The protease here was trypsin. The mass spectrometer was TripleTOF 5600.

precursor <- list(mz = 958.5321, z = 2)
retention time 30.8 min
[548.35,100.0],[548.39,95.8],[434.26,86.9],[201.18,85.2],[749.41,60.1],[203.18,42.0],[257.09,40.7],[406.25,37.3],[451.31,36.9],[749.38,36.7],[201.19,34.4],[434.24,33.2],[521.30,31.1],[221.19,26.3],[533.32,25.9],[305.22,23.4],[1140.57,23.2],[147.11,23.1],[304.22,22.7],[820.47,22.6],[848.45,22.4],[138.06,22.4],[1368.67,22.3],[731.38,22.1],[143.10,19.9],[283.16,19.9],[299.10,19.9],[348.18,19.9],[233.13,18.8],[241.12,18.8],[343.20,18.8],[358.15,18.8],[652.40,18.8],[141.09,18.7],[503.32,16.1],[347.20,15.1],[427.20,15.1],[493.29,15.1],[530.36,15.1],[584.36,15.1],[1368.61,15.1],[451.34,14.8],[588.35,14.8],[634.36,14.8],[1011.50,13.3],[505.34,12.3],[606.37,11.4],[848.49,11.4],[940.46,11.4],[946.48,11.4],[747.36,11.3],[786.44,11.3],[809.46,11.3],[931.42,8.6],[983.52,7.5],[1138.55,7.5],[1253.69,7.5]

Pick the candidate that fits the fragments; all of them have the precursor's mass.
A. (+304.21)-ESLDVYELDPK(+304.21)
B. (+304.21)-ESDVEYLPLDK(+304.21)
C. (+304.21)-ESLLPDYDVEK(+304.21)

The answer is (+304.21)-ESLDVYELDPK(+304.21), option A. Matched b and y ions stand at 7 for A, 3 for B and 3 for C.

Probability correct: 0.99
Fragment assignments: [(406.25, "a1"), (434.26, "b1"), (451.31, "y1"), (493.29, "a2"), (606.37, "a3"), (634.36, "b3"), (731.38, "b4-H2O"), (749.41, "b4"), (848.45, "b5"), (983.52, "a6"), (1011.50, "b6"), (1140.57, "b7"), (1368.67, "b9")]